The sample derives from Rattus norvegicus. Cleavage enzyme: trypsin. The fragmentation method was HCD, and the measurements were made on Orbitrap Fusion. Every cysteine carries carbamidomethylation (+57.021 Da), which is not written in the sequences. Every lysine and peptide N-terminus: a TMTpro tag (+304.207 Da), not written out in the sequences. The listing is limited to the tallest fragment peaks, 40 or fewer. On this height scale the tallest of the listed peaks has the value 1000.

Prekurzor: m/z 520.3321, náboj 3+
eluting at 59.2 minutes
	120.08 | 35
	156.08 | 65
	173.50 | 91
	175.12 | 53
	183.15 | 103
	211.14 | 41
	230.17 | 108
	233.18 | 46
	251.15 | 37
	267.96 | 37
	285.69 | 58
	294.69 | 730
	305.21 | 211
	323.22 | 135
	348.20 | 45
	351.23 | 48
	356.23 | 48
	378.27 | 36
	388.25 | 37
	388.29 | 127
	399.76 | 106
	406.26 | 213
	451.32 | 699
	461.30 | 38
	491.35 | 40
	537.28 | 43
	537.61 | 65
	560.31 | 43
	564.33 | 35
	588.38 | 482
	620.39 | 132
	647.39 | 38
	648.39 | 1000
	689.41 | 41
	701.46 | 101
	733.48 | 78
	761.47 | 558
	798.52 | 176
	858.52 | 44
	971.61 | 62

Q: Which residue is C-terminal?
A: K (lysine).

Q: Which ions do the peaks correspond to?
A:
451.32  y1 +K
588.38  y2 +H
294.69  y2^2+
701.46  y3 +L
351.23  y3^2+
798.52  y4 +P
399.76  y4^2+
406.26  b1 +T
648.39  b3 +LE
761.47  b4 +L
858.52  b5 +P
971.61  b6 +L
378.27  a1
491.35  a2
620.39  a3
733.48  a4
183.15  LP-CO internal
211.14  LP internal
251.15  LH internal
348.20  PLH internal
305.21  cleaved tag

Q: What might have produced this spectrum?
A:
  TLELPLHK - secure